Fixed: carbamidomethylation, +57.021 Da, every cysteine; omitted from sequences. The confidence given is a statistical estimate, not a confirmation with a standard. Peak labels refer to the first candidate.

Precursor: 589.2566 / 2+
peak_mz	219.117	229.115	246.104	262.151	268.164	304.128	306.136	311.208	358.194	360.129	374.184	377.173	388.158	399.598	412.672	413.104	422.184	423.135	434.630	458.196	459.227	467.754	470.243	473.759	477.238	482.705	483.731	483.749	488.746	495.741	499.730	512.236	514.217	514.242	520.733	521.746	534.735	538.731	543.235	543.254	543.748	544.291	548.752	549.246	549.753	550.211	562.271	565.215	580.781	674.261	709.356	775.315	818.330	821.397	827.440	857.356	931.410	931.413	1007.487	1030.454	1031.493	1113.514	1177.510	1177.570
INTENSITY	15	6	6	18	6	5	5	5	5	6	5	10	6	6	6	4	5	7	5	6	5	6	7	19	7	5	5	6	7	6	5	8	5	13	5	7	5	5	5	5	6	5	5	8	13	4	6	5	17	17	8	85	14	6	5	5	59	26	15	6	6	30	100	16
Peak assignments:
ion	m/z
y2	262.15
y3	377.17
y4	514.24
y5	674.26
y6	775.32
y6^2+	388.16
y8	931.41
y9	1030.45
b3	304.13
y7-NH3	857.36
a2	219.12
Best candidate: M[+15.9949]VGVTCHDSR
Match confidence: 99%
Modified residues: oxidation on M1
Chemical formula: C45H76N16O17S2
Calculated mass: 1176.5016 Da
Share of listed intensity explained: 33%
Backbone bonds with an ion: 8 of 9
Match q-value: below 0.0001
Source protein: Thiamine-phosphate synthase (thiE, A0A0H3CD41)
Species: Caulobacter vibrioides
Residues the ladder does not order: S9-R10

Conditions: Organism(s): Caulobacter vibrioides NA1000. Recorded for this sample: strain: NA1000; material: whole cells. Digestion was done with trypsin. Instrument | timsTOF Pro.